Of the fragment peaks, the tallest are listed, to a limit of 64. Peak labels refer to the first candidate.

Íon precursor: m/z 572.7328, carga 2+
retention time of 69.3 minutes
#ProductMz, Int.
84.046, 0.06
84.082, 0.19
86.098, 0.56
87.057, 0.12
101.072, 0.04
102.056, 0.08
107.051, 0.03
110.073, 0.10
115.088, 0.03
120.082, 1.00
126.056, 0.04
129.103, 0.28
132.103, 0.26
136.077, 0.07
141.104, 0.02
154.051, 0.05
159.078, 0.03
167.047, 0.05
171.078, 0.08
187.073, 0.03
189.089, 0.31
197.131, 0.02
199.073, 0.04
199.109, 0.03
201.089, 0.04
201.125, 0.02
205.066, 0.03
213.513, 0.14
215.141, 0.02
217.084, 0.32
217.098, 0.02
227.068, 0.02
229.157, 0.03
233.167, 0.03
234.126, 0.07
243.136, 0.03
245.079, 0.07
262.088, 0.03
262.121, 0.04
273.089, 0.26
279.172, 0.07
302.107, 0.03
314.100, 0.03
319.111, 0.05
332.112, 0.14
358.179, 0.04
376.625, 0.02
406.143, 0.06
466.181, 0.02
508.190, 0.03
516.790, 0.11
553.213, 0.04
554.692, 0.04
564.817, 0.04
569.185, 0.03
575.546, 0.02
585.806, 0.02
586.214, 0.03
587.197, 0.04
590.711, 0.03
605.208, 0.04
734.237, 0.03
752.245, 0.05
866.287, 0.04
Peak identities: 132.103 = y(1) +L, 279.172 = y(2) +F, 217.084 = b(2) +SE, 332.112 = b(3) +D, 605.208 = b(6) +ESG, 752.245 = b(7) +M[Oxidation], 866.287 = b(8) +N, 199.073 = b(2)-H2O, 314.100 = b(3)-H2O, 587.197 = b(6)-H2O, 734.237 = b(7)-H2O, 189.089 = a(2), 205.066 = GM[Oxidation] internal, 227.068 = ED-H2O internal, 234.126 = NF-CO internal, 245.079 = ED internal, 262.088 = M[Oxidation]N internal, 262.121 = NF internal, 319.111 = GM[Oxidation]N internal, 406.143 = SGM[Oxidation]N internal, 466.181 = GM[Oxidation]NF internal, 84.046 = imm(E-H2O), 86.098 = imm(L/I), 87.057 = imm(N), 102.056 = imm(E), 120.082 = imm(F)
Suggested sequence: SEDESGM[Oxidation]NFL
Confidence: very strong, 99%
Formula: C46H69N11O21S | Monoisotopic mass: 1143.4390 Da | Mass error: +10.5 ppm | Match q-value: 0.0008 | Source protein: Cell division cycle-associated protein 7 (CDCA7, Q9BWT1) | Order not fixed by the main ion series: S1-E2, E4-G6

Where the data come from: Sample from Homo sapiens. Sample details: strain: HAP1; material: cultured cells; extract: HLA class I immunopeptides (W6/32 immunoprecipitation). No protease was used to prepare these peptides. The spectra come from Q Exactive HF, and fragmentation was by HCD.